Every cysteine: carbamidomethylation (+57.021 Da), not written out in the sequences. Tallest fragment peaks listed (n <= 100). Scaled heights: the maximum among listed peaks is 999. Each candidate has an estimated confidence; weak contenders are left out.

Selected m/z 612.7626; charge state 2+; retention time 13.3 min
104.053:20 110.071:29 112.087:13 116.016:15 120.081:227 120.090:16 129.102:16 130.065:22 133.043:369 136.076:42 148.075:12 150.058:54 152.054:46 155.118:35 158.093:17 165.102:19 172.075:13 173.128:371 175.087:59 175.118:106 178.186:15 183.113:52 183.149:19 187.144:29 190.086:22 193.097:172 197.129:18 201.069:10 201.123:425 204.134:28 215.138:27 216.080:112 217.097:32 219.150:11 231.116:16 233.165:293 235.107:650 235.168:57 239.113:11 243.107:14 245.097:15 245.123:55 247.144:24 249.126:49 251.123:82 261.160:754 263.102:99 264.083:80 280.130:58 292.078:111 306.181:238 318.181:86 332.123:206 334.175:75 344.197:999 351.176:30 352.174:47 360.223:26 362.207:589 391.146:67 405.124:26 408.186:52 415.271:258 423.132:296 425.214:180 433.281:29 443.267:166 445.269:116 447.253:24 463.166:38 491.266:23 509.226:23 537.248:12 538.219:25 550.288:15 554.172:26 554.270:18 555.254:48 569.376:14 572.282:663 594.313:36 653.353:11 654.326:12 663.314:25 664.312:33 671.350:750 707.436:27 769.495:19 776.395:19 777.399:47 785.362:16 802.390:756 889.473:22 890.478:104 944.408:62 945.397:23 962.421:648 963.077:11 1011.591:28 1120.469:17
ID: DFCMVFYSR, probability 99%
Modifications: only the fixed ones; Molecular formula: C55H77N13O15S2; Error: +0.2 ppm; Bonds covered: 7 of 8; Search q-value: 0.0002; Neutral mass: 1223.511 Da
Marked peaks: 175.118 = y1 | 425.214 = y3 | 572.282 = y4 | 671.350 = y5 | 802.390 = y6 | 962.421 = y7 | 555.254 = y8++ | 263.102 = b2 | 423.132 = b3 | 554.172 = b4 | 158.093 = y1-NH3 | 245.123 = y2-NH3 | 408.186 = y3-NH3 | 554.270 = y4-H2O | 654.326 = y5-NH3 | 785.362 = y6-NH3 | 944.408 = y7-H2O | 945.397 = y7-NH3 | 405.124 = b3-H2O | 235.107 = a2 | 219.150 = int. VF-CO | 231.116 = int. MV | 247.144 = int. VF | 264.083 = int. CM-CO | 292.078 = int. CM | 391.146 = int. CMV | 104.053 = Imm-M | 112.087 = Imm-R-NH3 | 120.081 = Imm-F | 133.043 = Imm-C(cam) | 136.076 = Imm-Y

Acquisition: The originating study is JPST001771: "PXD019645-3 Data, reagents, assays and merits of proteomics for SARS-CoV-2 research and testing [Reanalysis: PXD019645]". Sample conditions: material: cells. Cleavage enzyme: trypsin. Measurements were performed with Orbitrap Fusion Lumos as the instrument.